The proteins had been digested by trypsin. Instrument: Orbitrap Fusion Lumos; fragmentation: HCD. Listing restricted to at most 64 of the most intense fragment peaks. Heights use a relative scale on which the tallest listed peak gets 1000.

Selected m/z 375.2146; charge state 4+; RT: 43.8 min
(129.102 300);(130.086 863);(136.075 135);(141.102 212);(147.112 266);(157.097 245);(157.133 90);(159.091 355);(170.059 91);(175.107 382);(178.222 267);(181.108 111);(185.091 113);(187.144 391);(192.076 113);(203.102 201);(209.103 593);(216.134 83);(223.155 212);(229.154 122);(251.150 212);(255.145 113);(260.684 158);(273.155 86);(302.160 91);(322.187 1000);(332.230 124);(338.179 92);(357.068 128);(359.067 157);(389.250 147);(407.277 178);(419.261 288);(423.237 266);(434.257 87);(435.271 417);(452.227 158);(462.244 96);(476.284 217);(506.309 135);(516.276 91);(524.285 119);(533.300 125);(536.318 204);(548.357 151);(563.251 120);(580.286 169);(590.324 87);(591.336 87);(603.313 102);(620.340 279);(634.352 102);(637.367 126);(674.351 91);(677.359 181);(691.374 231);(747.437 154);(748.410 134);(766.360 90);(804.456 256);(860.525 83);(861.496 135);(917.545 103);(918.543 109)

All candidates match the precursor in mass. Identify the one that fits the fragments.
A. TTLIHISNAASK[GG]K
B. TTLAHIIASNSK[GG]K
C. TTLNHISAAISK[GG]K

B, TTLAHIIASNSK[GG]K.

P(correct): 99%
Assigned peaks: 129.10 [y1-H2O], 130.09 [y1-NH3], 147.11 [y1], 175.11 [a2], 185.09 [b2-H2O], 203.10 [b2], 322.19 [int. LAH], 389.25 [y2], 423.24 [int. TLAH], 435.27 [int. LAHI], 476.28 [y3], 524.29 [b5], 590.32 [y4], 637.37 [b6], 677.36 [y5], 861.50 [y7]